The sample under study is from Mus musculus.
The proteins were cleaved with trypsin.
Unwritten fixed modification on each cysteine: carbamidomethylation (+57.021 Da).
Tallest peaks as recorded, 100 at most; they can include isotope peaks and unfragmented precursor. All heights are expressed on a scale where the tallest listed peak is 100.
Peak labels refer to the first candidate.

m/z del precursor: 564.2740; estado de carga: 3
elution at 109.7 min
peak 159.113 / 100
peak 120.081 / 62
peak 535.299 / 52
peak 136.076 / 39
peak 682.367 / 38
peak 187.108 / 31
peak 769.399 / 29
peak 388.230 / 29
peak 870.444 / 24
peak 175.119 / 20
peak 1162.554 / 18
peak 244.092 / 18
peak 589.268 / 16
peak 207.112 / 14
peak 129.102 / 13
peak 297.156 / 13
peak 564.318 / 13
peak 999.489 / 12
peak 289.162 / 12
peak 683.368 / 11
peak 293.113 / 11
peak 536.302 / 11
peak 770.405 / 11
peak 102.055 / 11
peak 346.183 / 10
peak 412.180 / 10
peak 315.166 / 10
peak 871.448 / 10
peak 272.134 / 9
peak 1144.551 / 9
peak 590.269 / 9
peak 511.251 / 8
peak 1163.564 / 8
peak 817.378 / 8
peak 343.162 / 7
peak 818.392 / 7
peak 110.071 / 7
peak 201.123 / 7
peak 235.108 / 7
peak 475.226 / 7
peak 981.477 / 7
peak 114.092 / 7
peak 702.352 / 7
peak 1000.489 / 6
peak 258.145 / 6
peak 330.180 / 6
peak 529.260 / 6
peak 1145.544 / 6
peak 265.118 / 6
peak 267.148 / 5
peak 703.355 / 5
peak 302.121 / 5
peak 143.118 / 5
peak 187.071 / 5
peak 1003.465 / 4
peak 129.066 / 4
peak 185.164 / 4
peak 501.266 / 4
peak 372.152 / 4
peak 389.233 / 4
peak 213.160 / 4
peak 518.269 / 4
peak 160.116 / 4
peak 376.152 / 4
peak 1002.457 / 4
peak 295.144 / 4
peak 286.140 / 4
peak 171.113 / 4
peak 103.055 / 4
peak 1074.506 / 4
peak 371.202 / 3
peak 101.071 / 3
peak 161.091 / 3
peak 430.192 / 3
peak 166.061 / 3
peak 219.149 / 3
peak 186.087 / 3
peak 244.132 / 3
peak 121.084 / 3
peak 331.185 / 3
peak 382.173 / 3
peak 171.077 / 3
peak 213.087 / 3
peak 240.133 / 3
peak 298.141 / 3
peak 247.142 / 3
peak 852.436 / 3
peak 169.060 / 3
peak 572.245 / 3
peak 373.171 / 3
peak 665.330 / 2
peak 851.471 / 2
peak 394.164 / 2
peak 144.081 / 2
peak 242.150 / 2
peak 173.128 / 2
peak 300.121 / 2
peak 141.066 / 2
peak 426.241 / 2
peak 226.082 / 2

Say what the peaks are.
175.119 y1, 289.162 y2, 388.230 y3, 535.299 y4, 682.367 y5, 769.399 y6, 870.444 y7, 999.489 y8, 1162.554 y9, 187.108 b2, 258.145 b3, 373.171 b4, 430.192 b5, 529.260 b6, 272.134 y2-NH3, 371.202 y3-NH3, 518.269 y4-NH3, 852.436 y7-H2O, 981.477 y8-H2O, 1144.551 y9-H2O, 240.133 b3-H2O, 412.180 b5-H2O, 511.251 b6-H2O, 159.113 a2, 501.266 a6, 143.118 internal-VA-CO, 171.113 internal-VA, 187.071 internal-AD, 207.112 internal-SF-CO, 219.149 internal-FV-CO, 235.108 internal-SF, 244.092 internal-ADG, 247.142 internal-FV, 265.118 internal-YE-CO, 267.148 internal-FF-CO, 286.140 internal-VAD, 293.113 internal-YE, 295.144 internal-FF, 343.162 internal-VADG, 382.173 internal-SFF, 102.055 immonium E, 120.081 immonium F, 136.076 immonium Y, 121.084 immonium F 13C, 160.116 a2 13C, 389.233 y3 13C, 536.302 y4 13C, 683.368 y5 13C, 770.405 y6 13C, 871.448 y7 13C, 1000.489 y8 13C, 1163.564 y9 13C

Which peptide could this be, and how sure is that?
  SVADGVYETSFFVNR (confidence 99%)